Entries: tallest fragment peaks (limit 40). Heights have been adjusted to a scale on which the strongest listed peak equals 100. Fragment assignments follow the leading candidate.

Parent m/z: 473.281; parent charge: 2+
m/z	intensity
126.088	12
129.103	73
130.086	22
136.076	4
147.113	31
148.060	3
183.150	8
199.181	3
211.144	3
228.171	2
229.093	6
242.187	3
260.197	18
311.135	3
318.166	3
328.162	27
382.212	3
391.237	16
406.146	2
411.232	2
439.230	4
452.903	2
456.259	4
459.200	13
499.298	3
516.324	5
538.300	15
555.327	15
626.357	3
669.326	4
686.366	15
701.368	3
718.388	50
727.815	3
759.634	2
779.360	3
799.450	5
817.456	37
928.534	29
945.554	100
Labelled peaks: [(147.113, "y1"), (260.197, "y2"), (391.237, "y3"), (718.388, "y6"), (817.456, "y7"), (228.171, "b2"), (456.259, "b4"), (555.327, "b5"), (686.366, "b6"), (799.450, "b7"), (129.103, "y1-H2O"), (130.086, "y1-NH3"), (242.187, "y2-H2O"), (701.368, "y6-NH3"), (211.144, "b2-NH3"), (439.230, "b4-NH3"), (538.300, "b5-NH3"), (945.554, "parent"), (229.093, "int. NN"), (328.162, "int. VNN"), (459.200, "int. NNVM")]
Potential peptides:
- KVNNVMLK (0.99)
Modifications: none
Chemical formula: C41H76N12O11S
Share of listed intensity explained: 83%
Bonds covered: 6 of 7
Protein: Protein kinase, putative (PF3D7_0321400, C0H482)
Taxon: Plasmodium falciparum
Measured neutral mass: 944.547 Da
Residues whose order the peaks leave open: none

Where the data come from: Organism: Plasmodium falciparum 3D7. Sample details: strain: 3D7; material: schizont-stage parasites (saponin-lysed infected erythrocytes); treatment: vehicle (DMSO); time: 11 hours labelling, 34 to 45 hours post-invasion; medium: RPMI 1640 with Albumax II; extract: YnMyr-labelled proteins, neutravidin enriched. Enzymatic digestion was performed using trypsin. Instrument of acquisition: Q Exactive.